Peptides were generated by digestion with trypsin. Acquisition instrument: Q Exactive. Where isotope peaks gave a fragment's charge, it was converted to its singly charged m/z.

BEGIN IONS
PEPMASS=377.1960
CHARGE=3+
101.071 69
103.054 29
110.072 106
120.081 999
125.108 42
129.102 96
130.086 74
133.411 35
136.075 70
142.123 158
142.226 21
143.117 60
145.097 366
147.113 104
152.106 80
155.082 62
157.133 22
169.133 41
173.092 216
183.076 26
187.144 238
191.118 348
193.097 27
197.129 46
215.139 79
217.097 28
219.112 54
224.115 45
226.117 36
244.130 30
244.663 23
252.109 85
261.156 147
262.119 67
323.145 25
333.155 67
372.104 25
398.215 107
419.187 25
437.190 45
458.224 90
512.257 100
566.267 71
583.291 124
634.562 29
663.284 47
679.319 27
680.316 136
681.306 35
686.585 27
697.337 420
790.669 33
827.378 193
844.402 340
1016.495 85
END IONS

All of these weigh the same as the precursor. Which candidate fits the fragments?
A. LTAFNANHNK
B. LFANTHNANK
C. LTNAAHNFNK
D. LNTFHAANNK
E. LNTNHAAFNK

A = LTAFNANHNK. Matched b and y ions per candidate: 10 for A, 4 for B, 5 for C, 3 for D and 3 for E.

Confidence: very strong, 99%
Assignments: 110.072 is immonium H, 120.081 is immonium F, 129.102 is y1-18, 130.086 is y1-17, 145.097 is int. TA-28, 147.113 is y1, 155.082 is int. TA-18, 173.092 is int. TA, 187.144 is a2, 191.118 is int. AF-28, 197.129 is b2-18, 215.139 is b2, 219.112 is int. AF, 224.115 is int. NH-28, 244.130 is y2-17, 252.109 is int. NH, 261.156 is y2, 262.119 is int. FN, 323.145 is int. ANH, 333.155 is int. AFN, 398.215 is y3, 437.190 is int. NANH, 458.224 is y8(2+), 512.257 is y4, 566.267 is y5-17, 583.291 is y5, 680.316 is y6-17, 697.337 is y6, 827.378 is y7-17, 844.402 is y7, 1016.495 is y9